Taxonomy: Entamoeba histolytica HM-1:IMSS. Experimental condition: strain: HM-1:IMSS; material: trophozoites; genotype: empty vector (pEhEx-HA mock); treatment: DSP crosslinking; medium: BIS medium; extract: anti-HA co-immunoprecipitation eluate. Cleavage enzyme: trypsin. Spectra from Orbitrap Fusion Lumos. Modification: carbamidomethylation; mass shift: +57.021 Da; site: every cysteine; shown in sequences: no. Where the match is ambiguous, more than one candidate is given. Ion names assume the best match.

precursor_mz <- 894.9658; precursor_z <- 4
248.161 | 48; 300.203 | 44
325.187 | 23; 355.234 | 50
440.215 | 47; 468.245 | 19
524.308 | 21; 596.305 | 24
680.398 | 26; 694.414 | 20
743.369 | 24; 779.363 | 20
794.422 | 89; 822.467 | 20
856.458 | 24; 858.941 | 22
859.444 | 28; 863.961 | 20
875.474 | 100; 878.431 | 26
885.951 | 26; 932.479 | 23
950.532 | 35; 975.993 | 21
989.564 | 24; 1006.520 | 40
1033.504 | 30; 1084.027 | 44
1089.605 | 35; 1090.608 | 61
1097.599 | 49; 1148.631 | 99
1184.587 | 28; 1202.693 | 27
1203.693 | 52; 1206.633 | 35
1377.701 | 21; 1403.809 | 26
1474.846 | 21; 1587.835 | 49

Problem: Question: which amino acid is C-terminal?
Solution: Lysine [K].

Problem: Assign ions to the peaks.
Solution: 248.161 y2, 524.308 y4, 680.398 y6, 1148.631 y10, 1377.701 y12, 1587.835 y14, 794.422 y14(2+), 858.941 y15(2+), 932.479 y16(2+), 975.993 y17(2+), 1033.504 y18(2+), 1084.027 y19(2+), 355.234 b3, 694.414 b6, 822.467 b7, 950.532 b8, 1097.599 b9, 325.187 int. PIN, 440.215 int. PIND, 468.245 int. QPIE, 596.305 int. PIEQQ, 743.369 int. PIEQQF, 859.444 y15(2+) 13C

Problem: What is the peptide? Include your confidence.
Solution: LLQPIEQQFISITDSFEPINDPKQDGVYITK [secure, 99%]

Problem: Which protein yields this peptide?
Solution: Rab GDP dissociation inhibitor (EHI_167060, B1N309), residues 372 to 402 (other genes whose proteins hold it: 1).

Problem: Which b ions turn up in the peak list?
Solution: b3, b6, b7, b8 and b9.